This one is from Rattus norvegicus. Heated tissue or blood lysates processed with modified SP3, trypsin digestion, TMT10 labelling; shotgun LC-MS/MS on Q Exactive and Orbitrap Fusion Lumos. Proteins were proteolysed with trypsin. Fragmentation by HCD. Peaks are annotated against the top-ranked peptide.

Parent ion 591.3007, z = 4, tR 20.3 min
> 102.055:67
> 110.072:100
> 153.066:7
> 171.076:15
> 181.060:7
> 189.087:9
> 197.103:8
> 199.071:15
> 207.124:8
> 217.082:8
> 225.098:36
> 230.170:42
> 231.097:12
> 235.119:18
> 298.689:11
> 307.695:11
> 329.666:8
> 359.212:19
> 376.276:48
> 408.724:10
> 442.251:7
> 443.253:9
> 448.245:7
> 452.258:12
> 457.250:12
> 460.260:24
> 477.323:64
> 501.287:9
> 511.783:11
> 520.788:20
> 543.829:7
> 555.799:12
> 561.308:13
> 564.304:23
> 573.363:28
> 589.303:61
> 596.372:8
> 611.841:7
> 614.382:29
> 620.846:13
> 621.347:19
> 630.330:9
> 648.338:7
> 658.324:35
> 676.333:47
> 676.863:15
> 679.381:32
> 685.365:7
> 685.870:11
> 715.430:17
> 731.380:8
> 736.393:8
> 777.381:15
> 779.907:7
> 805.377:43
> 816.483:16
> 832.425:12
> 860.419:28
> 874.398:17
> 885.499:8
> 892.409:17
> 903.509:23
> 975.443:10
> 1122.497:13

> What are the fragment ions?
102.06 E immonium | 110.07 H immonium | 171.08 internal ST-H2O | 189.09 internal ST | 197.10 internal SH-CO | 199.07 internal ES-H2O | 217.08 internal ES | 225.10 internal SH | 230.17 tag ion | 231.10 internal TE | 298.69 y3-H2O^2 | 307.70 y3^2 | 359.21 b1 | 376.28 y1 | 442.25 b2-H2O | 443.25 y6-H2O^2 | 452.26 y6^2 | 457.25 y10^3 | 460.26 b2 | 477.32 y2 | 511.78 y7-H2O^2 | 520.79 y7^2 | 561.31 a3 | 564.30 y8^2 | 589.30 b3 | 596.37 y3-H2O | 611.84 y9-H2O^2 | 614.38 y3 | 620.85 y9^2 | 621.35 y9^2 13C | 648.34 a4 | 658.32 b4-H2O | 676.33 b4 | 685.37 y10^2 | 685.87 y10^2 13C | 715.43 y4 | 777.38 a5 | 805.38 b5 | 816.48 y5 | 874.40 b6-H2O | 885.50 y6-H2O | 892.41 b6 | 903.51 y6 | 975.44 b7-H2O | 1122.50 b8

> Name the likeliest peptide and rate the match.
(+229.16)-ETESESTELSHSTTHTK(+229.16)
P(correct): 99%
Further peaks fit a co-eluting peptide: (+229.16)-VGDETEPHSSEK(+229.16) (3+, m/z 591.64): 501.29 b3 | 630.33 b4 | 679.38 y4 | 731.38 b5 | 860.42 b6